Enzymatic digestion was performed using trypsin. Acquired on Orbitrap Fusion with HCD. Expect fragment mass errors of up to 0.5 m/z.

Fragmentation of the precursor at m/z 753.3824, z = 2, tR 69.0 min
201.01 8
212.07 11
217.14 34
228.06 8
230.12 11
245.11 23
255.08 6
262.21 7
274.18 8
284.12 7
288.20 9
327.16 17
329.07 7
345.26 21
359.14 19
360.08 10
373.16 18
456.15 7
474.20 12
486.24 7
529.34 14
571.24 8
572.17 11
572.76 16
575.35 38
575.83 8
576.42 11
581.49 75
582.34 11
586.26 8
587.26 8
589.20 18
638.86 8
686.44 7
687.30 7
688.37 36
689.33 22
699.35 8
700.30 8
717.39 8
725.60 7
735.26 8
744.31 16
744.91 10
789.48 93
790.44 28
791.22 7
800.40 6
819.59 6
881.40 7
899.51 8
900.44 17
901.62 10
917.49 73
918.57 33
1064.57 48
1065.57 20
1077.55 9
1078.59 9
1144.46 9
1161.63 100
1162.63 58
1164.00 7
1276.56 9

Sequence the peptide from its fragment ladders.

From precursor m/z 753.3824 and charge 2+, the neutral mass comes to 1504.750 Da.

y ladder, read from the C-terminal end, beginning with water plus a proton (19.018):
y2 288.20: +269.18 = a gap that fits L/I + R (order open)
y3 359.14: +70.94 = A
y4 474.20: +115.06 = D
y5 575.35: +101.15 = T
y6 688.37: +113.02 = L/I
y7 789.48: +101.11 = T
y8 917.49: +128.01 = K/Q
y9 1064.57: +147.08 = F
y10 1161.63: +97.06 = P
y11 1276.56: +114.93 = D
Spacing between the final y ion and MH+: 229.20 = a gap that fits D + N, or K/Q + T (order open)

Series: b; read from: N-terminus; start: a proton (1.007):
b(n) 230.12: +229.11 = a gap that fits D + N, or K/Q + T (order open)
b(n) 345.26: +115.14 = D
b(n) 589.20: +243.94 = a gap that fits D + E, or F + P, or L/I + M, or M(+15.99) + P (order open)
b(n) 717.39: +128.19 = K/Q

Combined: {229.11}DPF(K/Q)TLTDA{269.18}. These steps give only the mass of each gap. Leu and Ile weigh the same, so both are written L.

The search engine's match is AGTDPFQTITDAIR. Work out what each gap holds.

229.11 = AGT (calculated 229.106)
269.18 = IR (calculated 269.185)
Calculated mass 1504.752 Da; observed 1504.750 Da.

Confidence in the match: 0.99
Ions assigned: 1161.63 y10, 789.48 y7, 581.49 y10^2, 917.49 y8, 1162.63 y10 M+1, 1064.57 y9, 575.35 y5, 688.37 y6, 918.57 y8 M+1, 790.44 y7 M+1, 345.26 b4, 1065.57 y9 M+1, 359.14 y3, 589.20 b6, 900.44 y8-17, 327.16 b4-18, 744.31 prec-18^2, 474.20 y4, 230.12 b3, 212.07 b3-18, 901.62 y8-17 M+1, 288.20 y2, 1276.56 y11, 638.86 y11^2, 571.24 b6-18, 700.30 b7-17, 899.51 y8-18, 699.35 b7-18, 717.39 b7, 456.15 y4-18, 800.40 b8-18